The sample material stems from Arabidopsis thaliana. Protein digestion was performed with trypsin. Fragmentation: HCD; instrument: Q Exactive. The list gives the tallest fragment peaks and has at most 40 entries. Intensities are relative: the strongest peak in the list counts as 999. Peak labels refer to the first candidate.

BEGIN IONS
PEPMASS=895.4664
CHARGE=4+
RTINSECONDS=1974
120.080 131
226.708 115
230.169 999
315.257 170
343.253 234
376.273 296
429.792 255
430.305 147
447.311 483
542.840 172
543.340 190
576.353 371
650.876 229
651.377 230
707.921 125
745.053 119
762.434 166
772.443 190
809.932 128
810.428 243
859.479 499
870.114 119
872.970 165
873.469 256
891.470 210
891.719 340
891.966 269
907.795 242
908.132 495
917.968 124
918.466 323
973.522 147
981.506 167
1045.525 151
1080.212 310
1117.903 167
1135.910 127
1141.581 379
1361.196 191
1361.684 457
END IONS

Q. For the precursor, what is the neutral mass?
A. M = (m/z − 1.00728) × 4 = 3577.836 Da.

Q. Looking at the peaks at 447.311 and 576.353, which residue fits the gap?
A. The match is glutamate (E): gap 129.042, residue mass 129.043.

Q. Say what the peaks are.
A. 376.273 (y1 +K(tmt)); 447.311 (y2 +A); 576.353 (y3 +E); 762.434 (y4 +W); 859.479 (y5 +P); 973.522 (y6 +N); 809.932 (y11^2); 917.968 (y13^2 +TD); 343.253 (b1 +(tmt)-I); 429.792 (b4^2 +TGK(tmt)); 542.840 (b6^2 +PE); 650.876 (b8^2 +SE); 872.970 (b12^2); 315.257 (a1); 120.080 (imm F); 230.169 (intact tag); 543.340 (b6^2 iso1); 651.377 (b8^2 iso1); 810.428 (y11^2 iso1); 873.469 (b12^2 iso1)

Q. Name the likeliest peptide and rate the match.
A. (tmt)-ITGK(tmt)PESEIESDTDRDNFLNPWEAK(tmt)
P(correct): 99%
Alternatives: nothing close

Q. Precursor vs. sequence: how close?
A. Calculated m/z 895.4700 implies an error of -4.0 ppm.